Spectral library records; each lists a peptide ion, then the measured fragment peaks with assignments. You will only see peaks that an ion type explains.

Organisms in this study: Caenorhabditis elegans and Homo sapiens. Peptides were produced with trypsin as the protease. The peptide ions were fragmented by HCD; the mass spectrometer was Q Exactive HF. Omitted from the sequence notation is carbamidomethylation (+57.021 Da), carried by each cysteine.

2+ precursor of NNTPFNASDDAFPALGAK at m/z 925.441
```
129.102 = 498 y1-H2O
130.086 = 220 y1-NH3
143.118 = 215 int LG-CO
147.113 = 591 y1
169.097 = 222 int PA
171.113 = 139 int LG
181.097 = 137 int TP-H2O
199.108 = 229 int TP
201.124 = 172 y2-NH3
212.067 = 261 b2-NH3
216.099 = 139 int NT
217.133 = 248 int PF-CO
229.094 = 941 b2
245.131 = 154 int PF
275.172 = 325 y3
313.114 = 135 b3-NH3
330.142 = 264 b3
359.172 = 251 int PFN
388.257 = 263 y4
430.208 = 222 int PFNA
556.257 = 130 b5-H2O
556.346 = 999 y6
703.412 = 261 y7
760.882 = 138 y15 2+
774.453 = 306 y8
889.482 = 404 y9
1004.514 = 237 y10
1091.539 = 313 y11
1162.563 = 178 y12
1276.624 = 202 y13
1520.747 = 214 y15
```
Assignment confidence: very strong, 99%

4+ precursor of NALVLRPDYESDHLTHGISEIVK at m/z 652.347
```
186.088 = 999 b2
246.182 = 674 y2
282.145 = 214 b3-NH3
299.172 = 739 b3
359.265 = 194 y3
441.757 = 267 y8 2+
575.340 = 245 y5
617.348 = 241 y11 2+
737.052 = 648 y19 3+
745.448 = 527 y7
770.070 = 591 y20 3+
807.766 = 498 y21 3+
864.426 = 147 y15 2+
882.510 = 441 y8
970.479 = 189 y17 2+
983.556 = 799 y9
```
Assignment confidence: very strong, 99%

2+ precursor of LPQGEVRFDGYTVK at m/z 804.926
```
120.081 = 410 imm(F)
129.102 = 627 y1-H2O
130.087 = 550 y1-NH3
136.076 = 291 imm(Y)
147.113 = 999 y1
173.129 = 163 int TV-CO
183.149 = 288 a2
201.123 = 108 int TV
211.145 = 194 b2
226.119 = 300 int PQ
228.170 = 85 y2-H2O
246.181 = 466 y2
283.142 = 92 int PQG
347.229 = 194 y3
567.316 = 229 y5
673.331 = 167 b12-H2O 2+
682.336 = 104 y6
699.852 = 101 y12 2+
700.354 = 110 y12 2+ iso1
739.373 = 104 y13-H2O 2+
748.382 = 852 y13 2+
795.918 = 143 prec-H2O 2+
1042.534 = 252 b9
1084.572 = 79 y9
1262.617 = 122 b11
1270.639 = 219 y11
1335.674 = 81 a12
1345.651 = 102 b12-H2O
1363.670 = 200 b12
1398.704 = 133 y12
```
Assignment confidence: very strong, 99%

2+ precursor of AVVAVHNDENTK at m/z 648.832
```
102.055 = 221 imm(E)
110.072 = 723 imm(H)
129.103 = 732 y1-H2O
130.087 = 346 y1-NH3
143.118 = 583 a2
147.113 = 999 y1
171.113 = 708 b2
248.160 = 166 y2
270.180 = 404 b3
341.217 = 378 b4
429.189 = 276 y7 2+
720.314 = 244 y6
857.370 = 309 y7
956.445 = 163 y8
1027.472 = 184 y9
```
Assignment confidence: very strong, 99%